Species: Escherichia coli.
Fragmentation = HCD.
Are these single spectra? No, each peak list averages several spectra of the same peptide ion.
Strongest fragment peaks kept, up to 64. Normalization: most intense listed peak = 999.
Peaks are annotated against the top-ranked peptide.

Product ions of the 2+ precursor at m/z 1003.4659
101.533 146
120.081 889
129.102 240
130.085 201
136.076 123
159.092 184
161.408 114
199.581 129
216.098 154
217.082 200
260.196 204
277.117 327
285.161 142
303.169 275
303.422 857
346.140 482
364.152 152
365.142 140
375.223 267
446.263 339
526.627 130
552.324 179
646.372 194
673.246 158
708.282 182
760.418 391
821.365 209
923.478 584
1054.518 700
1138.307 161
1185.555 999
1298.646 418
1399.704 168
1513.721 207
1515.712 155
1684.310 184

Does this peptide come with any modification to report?
No, none to report.

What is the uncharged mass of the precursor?
Neutral mass = 2 × (m/z − 1.00728) = 2004.917 Da.

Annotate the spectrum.
m/z 1185.56: y10
m/z 120.08: imm. F
m/z 1054.52: y9
m/z 923.48: y8
m/z 346.14: b3-18
m/z 1298.65: y11
m/z 760.42: y7
m/z 446.26: y4
m/z 277.12: FE internal
m/z 375.22: y3
m/z 129.10: y1-18
m/z 821.37: b7
m/z 1513.72: y13
m/z 260.20: y2
m/z 130.09: y1-17
m/z 217.08: b2
m/z 646.37: y6
m/z 708.28: b6
m/z 1399.70: y12
m/z 216.10: NT internal
m/z 364.15: b3
m/z 365.14: YNS internal
m/z 136.08: imm. Y

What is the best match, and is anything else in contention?
* DTFENTLMMYNSLADLK (confidence 0.99)

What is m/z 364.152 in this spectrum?
m/z 364.152, ion b3, the first 3 residues (DTF), charge 1+.

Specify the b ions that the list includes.
b2, b3, b6 and b7.

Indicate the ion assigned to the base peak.
m/z 1185.555 is identified as y10, representing the last 10 residues (MMYNSLADLK), charge 1+.